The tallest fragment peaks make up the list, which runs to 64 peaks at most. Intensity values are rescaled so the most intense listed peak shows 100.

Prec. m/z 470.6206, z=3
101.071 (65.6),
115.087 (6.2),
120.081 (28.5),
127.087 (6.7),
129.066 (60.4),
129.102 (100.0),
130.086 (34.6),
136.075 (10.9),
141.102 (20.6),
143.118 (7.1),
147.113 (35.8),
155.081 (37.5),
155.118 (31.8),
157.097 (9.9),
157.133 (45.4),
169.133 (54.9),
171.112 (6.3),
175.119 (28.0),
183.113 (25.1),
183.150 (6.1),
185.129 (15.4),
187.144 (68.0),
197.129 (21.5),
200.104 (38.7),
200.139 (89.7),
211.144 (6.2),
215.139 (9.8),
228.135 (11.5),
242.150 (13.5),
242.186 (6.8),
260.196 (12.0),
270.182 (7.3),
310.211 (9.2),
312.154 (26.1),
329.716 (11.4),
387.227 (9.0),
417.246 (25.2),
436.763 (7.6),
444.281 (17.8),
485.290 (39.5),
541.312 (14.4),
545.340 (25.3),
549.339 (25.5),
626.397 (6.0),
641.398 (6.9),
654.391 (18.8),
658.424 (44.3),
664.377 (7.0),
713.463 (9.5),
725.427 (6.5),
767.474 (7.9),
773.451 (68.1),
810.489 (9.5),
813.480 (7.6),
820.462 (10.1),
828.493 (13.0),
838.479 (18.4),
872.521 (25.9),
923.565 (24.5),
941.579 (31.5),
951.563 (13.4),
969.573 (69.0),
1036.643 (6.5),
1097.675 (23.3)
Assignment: GAALGVLDRLPSLK [near certain]
PTMs: none | Monoisotopic mass: 1408.8402 Da | Cleavages seen: 9 of 13 | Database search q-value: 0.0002 | Source protein: 2-octaprenyl-3-methyl-6-methoxy-1,4-benzoquinol hydroxylase (SAMN04488557_3302, A0A1I7NSY8) | Position in protein: 394-407 | Observed mass: 1408.840 Da | Residues the ladder does not order: G1-A2, G5-V6, R9-L10, P11-S12
Peak labels: 101.071 a2, 129.066 b2, 129.102 y1-H2O, 130.086 y1-NH3, 147.113 y1, 200.104 b3, 242.150 internal ALG, 242.186 y2-H2O, 260.196 y2, 270.182 y5-H2O++, 444.281 y4, 549.339 y10++, 641.398 y12++, 713.463 y6, 810.489 y7-H2O, 828.493 y7, 923.565 y8-H2O, 941.579 y8, 1097.675 y10
Likely co-fragmented peptide: NITLPVDLKLER/3 at m/z 470.95, with 175.119 y1, 228.135 b2, 417.246 y3, 545.340 y4, 658.424 y5, 773.451 y6, 872.521 y7, 969.573 y8

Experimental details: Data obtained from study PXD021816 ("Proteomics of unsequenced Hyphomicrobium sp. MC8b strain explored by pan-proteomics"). Species of origin: Hyphomicrobium sp. MC8b. Sample details: strain: MC8b; material: cells; medium: mineral minimal medium; time: exponential phase; genome: PRJEB40967. Protein cleavage by trypsin. Spectra from Q Exactive HF.